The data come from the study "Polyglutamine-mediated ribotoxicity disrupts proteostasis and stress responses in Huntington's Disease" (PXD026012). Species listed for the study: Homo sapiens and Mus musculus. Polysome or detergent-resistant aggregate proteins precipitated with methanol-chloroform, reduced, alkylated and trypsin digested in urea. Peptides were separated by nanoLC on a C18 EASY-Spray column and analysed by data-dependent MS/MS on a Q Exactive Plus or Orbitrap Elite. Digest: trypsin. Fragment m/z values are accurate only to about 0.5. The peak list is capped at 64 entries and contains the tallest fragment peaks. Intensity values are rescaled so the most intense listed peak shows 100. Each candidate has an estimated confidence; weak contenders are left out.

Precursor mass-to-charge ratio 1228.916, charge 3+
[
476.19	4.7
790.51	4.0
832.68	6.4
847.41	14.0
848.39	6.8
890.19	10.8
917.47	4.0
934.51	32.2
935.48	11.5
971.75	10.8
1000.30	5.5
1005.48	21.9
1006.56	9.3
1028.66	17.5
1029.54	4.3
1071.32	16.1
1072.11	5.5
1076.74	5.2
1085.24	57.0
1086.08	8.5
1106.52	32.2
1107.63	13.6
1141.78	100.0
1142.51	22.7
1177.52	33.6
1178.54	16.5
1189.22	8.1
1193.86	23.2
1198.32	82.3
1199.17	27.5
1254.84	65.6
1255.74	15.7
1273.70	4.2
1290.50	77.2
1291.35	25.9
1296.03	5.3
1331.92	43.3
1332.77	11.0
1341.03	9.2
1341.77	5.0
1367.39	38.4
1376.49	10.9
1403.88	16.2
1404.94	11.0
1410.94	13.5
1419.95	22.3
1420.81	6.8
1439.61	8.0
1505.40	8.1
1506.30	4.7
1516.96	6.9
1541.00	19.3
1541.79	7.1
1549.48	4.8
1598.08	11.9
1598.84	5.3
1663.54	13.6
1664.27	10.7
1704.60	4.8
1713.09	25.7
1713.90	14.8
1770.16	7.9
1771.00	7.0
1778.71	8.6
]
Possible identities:
* C[Pyro-carbamidomethyl]QFGLAQEC[Carbamidomethyl]LHHAQDYGGLLLLATASGNANMVNK [weak]
Observed mass: 3683.726 Da
Peak labels: 476.19 -> b4; 790.51 -> y7; 847.41 -> y8; 848.39 -> y8+i; 890.19 -> b15^2; 934.51 -> y9; 935.48 -> y9+i; 971.75 -> b16^2; 1005.48 -> y10; 1006.56 -> y10+i; 1028.66 -> b18^2; 1085.24 -> b19^2; 1106.52 -> y11; 1107.63 -> y11+i; 1141.78 -> b20^2; 1142.51 -> b32^3; 1177.52 -> y12; 1178.54 -> y12+i; 1189.22 -> b21-18^2; 1198.32 -> b21^2; 1254.84 -> b22^2; 1273.70 -> y13-17; 1290.50 -> y13 or b23^2; 1331.92 -> b24-18^2; 1341.03 -> b24^2; 1367.39 -> b25-18^2; 1376.49 -> b25^2; 1403.88 -> y14; 1404.94 -> y14+i; 1410.94 -> b26-18^2; 1419.95 -> b26^2; 1505.40 -> b28^2; 1516.96 -> y15; 1541.00 -> b29^2; 1598.08 -> b30^2; 1663.54 -> b31^2; 1713.09 -> b32^2; 1770.16 -> b33^2; 1778.71 -> b15